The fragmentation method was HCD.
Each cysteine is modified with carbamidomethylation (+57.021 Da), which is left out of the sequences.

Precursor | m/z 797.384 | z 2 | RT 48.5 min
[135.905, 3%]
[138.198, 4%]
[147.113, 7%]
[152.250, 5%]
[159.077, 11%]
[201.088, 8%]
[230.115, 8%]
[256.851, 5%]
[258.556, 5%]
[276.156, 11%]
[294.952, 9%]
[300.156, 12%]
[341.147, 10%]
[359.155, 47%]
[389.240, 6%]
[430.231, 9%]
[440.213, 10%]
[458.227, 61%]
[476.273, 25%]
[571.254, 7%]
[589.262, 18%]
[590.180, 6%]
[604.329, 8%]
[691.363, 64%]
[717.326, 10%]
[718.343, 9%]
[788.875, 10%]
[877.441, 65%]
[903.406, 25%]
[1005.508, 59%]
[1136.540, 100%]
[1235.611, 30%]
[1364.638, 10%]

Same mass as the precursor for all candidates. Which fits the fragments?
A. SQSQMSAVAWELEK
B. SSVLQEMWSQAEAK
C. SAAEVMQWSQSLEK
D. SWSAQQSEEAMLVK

C, that is, SAAEVMQWSQSLEK. Matched b and y ions: 3 for A, 1 for B, 19 for C and 1 for D.

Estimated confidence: near certain
What each peak is:
- 1136.540: y9
- 877.441: y7
- 691.363: y6
- 458.227: b5
- 1005.508: y8
- 359.155: b4
- 1235.611: y10
- 476.273: y4
- 903.406: b8
- 589.262: b6
- 300.156: int(AEV)
- 276.156: y2
- 159.077: b2
- 341.147: b4-H2O
- 440.213: b5-H2O
- 1364.638: y11
- 788.875: p-NH3^2
- 717.326: b7
- 718.343: y12^2
- 430.231: a5
- 230.115: b3
- 201.088: int(AE)
- 604.329: y5
- 571.254: b6-H2O
- 147.113: y1
- 389.240: y3